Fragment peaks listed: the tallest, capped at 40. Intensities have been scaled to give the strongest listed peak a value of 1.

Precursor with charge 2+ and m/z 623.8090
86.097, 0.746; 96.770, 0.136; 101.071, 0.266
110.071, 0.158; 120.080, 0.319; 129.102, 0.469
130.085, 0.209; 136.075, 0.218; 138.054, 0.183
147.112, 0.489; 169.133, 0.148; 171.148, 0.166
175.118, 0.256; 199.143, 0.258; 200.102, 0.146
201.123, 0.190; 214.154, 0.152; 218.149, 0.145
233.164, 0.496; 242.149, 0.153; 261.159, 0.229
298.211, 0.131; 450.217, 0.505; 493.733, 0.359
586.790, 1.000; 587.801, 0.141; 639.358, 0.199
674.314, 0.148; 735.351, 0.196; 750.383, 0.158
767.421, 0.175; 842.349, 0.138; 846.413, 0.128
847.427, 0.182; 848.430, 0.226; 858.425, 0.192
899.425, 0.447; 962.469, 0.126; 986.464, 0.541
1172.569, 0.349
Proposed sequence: FISPQDNQAAR (prob. 0.90)
Modified residues: none
Calculated monoisotopic mass: 1245.6102 Da
Error: -5.4 ppm
Share of listed intensity explained: 40%
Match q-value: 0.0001
Measured neutral mass: 1245.603 Da
Residues the ladder does not order: F1-I2, P4-Q5, D6-A10
Peak annotations:
- imm(L/I), 86.097
- imm(Q), 101.071
- imm(F), 120.080
- y1, 175.118
- a2, 233.164
- b2, 261.159
- y8++, 450.217
- y9++, 493.733
- y6, 674.314
- y8, 899.425
- y9, 986.464

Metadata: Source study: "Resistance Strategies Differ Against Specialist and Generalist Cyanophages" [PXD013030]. enzyme=trypsin. Fragmentation: HCD; instrument: Q Exactive.